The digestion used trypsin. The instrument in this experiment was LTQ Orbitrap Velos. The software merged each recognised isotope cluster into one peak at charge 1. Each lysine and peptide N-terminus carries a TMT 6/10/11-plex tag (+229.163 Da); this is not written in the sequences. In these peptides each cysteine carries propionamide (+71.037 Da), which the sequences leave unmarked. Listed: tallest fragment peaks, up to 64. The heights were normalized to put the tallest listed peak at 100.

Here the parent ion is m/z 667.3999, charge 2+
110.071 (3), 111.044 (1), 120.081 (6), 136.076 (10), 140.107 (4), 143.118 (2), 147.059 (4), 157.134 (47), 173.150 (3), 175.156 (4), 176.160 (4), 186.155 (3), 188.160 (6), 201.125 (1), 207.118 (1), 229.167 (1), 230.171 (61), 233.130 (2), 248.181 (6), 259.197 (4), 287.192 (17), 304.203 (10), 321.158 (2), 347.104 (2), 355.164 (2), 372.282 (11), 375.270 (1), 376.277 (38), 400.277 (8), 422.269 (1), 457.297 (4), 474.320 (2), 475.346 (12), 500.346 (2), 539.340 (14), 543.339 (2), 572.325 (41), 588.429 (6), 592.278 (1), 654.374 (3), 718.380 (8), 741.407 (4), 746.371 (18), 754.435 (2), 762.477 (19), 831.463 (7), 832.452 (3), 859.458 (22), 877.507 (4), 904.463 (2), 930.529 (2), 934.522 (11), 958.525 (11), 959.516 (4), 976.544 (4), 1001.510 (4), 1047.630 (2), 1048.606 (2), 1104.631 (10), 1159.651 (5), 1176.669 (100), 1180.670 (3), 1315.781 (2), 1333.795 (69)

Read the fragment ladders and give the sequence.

Precursor m/z 667.3999 at 2+ works out to 1332.785 Da neutral mass.

y series, C-terminal residue first, counted from water plus a proton (19.018):
y1 376.277: +357.259 = K(+229.16)
y2 475.346: +99.069 = V
y3 588.429: +113.083 = L/I
y4 762.477: +174.048 = C(+71.04)
y5 877.507: +115.030 = D
y6 934.522: +57.015 = G
Step from the final y ion to the whole peptide (MH+): 399.27 = a gap that could be A + V, or G + L/I, after taking off the terminal +229.16

Reading from the N-terminal end, the b series starts at a proton (1.007):
b1 287.192: +286.185 = G with the terminal +229.16
b2 400.277: +113.085 = L/I
b3 457.297: +57.020 = G
b4 572.325: +115.028 = D
b5 746.371: +174.046 = C(+71.04)
b6 859.458: +113.087 = L/I
b7 958.525: +99.067 = V
Subtract the last b ion from the whole peptide (MH+, less water): 357.26 = K(+229.16)

Spectrum assigned to GLGDCLVK (calc. 1332.784 Da). Note that the steps do not separate L from I.

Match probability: 0.99
Peaks accounted for: 376.277 (y1), 475.346 (y2), 588.429 (y3), 762.477 (y4), 877.507 (y5), 934.522 (y6), 287.192 (b1), 400.277 (b2), 457.297 (b3), 572.325 (b4), 746.371 (b5), 859.458 (b6), 958.525 (b7), 259.197 (a1), 372.282 (a2), 718.380 (a5), 831.463 (a6), 930.529 (a7), 1333.795 (p), 347.104 (internal-GDC), 230.171 (cleaved tag)